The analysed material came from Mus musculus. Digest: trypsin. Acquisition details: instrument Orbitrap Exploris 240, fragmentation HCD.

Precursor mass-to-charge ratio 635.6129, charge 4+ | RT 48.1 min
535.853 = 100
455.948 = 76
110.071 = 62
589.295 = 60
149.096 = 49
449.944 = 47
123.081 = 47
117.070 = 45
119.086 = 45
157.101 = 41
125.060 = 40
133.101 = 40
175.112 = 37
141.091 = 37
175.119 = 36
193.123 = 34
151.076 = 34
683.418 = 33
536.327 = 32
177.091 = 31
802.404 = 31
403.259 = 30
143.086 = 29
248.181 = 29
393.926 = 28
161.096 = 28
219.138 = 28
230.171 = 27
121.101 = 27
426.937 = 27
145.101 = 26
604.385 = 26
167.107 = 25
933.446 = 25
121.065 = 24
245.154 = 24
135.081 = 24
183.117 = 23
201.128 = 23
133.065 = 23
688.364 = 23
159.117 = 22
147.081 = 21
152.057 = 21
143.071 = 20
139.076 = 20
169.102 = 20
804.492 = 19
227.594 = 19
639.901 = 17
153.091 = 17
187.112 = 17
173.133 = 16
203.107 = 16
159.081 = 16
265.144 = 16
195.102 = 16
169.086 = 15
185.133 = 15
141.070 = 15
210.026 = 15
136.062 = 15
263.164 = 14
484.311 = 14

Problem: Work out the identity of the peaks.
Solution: 535.853 b6^2+; 455.948 b9^3+; 110.071 imm H; 589.295 y5; 175.119 y1; 683.418 b9^2+; 536.327 b11^3+; 802.404 y7; 403.259 b7^3+; 230.171 intact tag; 426.937 b8^3+; 604.385 b7^2+; 933.446 y8; 688.364 y6; 639.901 b8^2+

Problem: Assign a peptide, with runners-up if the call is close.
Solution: (tmt)-IIAAK(tmt)DHASIQMNVAEVDR (confident, 99%)